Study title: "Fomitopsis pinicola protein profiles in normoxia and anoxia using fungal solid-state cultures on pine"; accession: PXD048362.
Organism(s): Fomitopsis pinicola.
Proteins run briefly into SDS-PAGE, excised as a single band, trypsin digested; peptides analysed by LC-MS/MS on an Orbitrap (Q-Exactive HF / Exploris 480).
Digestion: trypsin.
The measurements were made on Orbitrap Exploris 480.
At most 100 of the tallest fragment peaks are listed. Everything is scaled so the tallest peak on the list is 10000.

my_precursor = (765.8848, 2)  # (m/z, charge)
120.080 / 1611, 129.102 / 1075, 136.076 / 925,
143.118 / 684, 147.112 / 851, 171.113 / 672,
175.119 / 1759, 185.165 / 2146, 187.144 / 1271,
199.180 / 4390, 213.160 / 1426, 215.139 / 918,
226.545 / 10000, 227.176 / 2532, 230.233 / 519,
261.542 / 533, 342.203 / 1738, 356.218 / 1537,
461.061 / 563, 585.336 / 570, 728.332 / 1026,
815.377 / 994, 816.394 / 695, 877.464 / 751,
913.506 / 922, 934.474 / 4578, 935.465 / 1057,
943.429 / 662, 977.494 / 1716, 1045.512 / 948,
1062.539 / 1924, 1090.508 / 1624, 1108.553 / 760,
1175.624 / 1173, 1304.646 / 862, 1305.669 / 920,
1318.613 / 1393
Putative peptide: IVEVFQSYGFADR
Confidence: secure, 99%
Calculated monoisotopic mass: 1529.7514 Da
Precursor error: +2.4 ppm
Observed mass: 1529.755 Da
Peak assignments:
* 185.165 = a2
* 175.119 = y1
* 342.203 = b3
* 1090.508 = y9
* 120.080 = imm. F
* 213.160 = b2
* 1318.613 = y11
* 728.332 = y6
* 815.377 = y7
* 136.076 = imm. Y
* 943.429 = y8
Looks chimeric with: LIELQGGAEAFINR, 2+, precursor 765.92. Ions: b2 227.176, b3 356.218, y9 934.474, y10 1062.539, y11 1175.624